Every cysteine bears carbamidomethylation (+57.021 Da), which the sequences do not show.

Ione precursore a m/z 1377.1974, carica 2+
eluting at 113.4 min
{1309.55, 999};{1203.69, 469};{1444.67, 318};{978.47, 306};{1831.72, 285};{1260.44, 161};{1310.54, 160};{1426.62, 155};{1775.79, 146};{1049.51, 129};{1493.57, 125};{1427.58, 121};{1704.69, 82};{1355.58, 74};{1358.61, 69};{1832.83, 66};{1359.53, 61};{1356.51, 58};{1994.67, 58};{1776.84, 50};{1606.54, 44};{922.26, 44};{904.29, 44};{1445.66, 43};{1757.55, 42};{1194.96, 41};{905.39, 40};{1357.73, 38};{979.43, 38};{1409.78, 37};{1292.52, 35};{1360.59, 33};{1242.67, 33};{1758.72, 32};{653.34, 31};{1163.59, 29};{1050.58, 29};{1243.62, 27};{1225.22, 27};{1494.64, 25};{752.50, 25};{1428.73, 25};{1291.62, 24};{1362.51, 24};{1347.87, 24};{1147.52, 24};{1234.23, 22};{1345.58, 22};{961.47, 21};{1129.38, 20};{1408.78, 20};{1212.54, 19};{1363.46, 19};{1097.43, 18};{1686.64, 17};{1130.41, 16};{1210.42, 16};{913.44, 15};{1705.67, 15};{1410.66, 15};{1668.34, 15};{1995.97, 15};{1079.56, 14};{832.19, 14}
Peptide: SFLPSINYPQILAPYAPEVNYNDK [highly likely]
Monoisotopic mass: 2752.3748 Da | Precursor mass error: +2.0 ppm | Protein match: Chorismate mutase (ARO7, P32178) | Organism: Saccharomyces cerevisiae
Peak annotations: 653.34 y5; 978.47 y8; 1049.51 y9; 1309.55 y11; 1493.57 y13; 1606.54 y14; 1831.72 y16; 1994.67 y17; 1203.69 y21 2+; 922.26 b8; 1147.52 b10; 1260.44 b11; 1444.67 b13; 1704.69 b15; 1775.79 b16; 1292.52 y11-NH3; 1362.51 y12-H2O; 904.29 b8-H2O; 1129.38 b10-H2O; 1242.67 b11-H2O; 1355.58 b12-H2O; 1426.62 b13-H2O; 1686.64 b15-H2O; 1345.58 a12; 979.43 y8 M+1; 1050.58 y9 M+1; 1310.54 y11 M+1; 1445.66 b13 M+1; 1494.64 y13 M+1; 1705.67 b15 M+1; 1776.84 b16 M+1; 1832.83 y16 M+1

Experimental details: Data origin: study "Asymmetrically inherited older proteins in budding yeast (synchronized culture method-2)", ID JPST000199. This sample is of Saccharomyces cerevisiae origin. The study seeks yeast proteins whose older copies are preferentially retained by mother cells at division, which may contribute to replicative aging. Virgin G1 cells were grown through one synchronized cycle while newly synthesized proteins were labelled with stable-isotope amino acids; mother and daughter cells were then separated and their proteomes analysed in three datasets, each fractionated. Recorded for this sample: run type: fraction series; material: mother cells; time: one synchronized cell cycle from virgin G1 cells; fraction: 4. Proteins were subjected to digestion with trypsin. Spectrometer: LTQ Orbitrap. Fragment masses are of low resolution, good to about 0.5 m/z.